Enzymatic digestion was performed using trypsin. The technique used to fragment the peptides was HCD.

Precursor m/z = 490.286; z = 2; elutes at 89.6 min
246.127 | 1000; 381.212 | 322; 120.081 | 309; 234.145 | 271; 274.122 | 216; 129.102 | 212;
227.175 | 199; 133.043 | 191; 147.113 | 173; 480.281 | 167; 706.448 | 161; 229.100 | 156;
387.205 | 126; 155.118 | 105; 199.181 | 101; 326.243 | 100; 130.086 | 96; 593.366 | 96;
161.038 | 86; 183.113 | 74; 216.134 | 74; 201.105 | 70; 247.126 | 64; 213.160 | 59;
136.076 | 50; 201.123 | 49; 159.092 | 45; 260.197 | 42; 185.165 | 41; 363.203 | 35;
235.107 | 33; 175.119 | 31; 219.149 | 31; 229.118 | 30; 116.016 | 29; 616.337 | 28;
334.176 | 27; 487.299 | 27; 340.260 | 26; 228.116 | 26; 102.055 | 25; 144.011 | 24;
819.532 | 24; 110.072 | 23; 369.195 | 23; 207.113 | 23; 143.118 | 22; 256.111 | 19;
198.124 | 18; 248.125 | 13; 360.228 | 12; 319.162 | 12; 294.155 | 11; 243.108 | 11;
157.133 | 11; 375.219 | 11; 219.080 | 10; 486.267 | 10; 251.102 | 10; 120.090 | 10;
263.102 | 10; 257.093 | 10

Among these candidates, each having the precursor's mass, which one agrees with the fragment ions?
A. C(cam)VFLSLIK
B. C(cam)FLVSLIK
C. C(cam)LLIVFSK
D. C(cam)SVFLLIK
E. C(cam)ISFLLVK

(C)

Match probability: 99%
Marked peaks:
120.08 → imm F
129.10 → y1-H2O
130.09 → y1-NH3
133.04 → a1
147.11 → y1
185.17 → internal-IV-CO
199.18 → internal-LL-CO
207.11 → internal-FS-CO
213.16 → internal-IV
216.13 → y2-H2O
227.18 → internal-LL
234.15 → y2
235.11 → internal-FS
246.13 → a2
256.11 → b2-H2O
274.12 → b2
326.24 → internal-LIV
334.18 → internal-VFS
340.26 → internal-LLI
360.23 → internal-IVF
363.20 → y3-H2O
369.20 → b3-H2O
381.21 → y3
387.21 → b3
480.28 → y4
593.37 → y5
706.45 → y6
819.53 → y7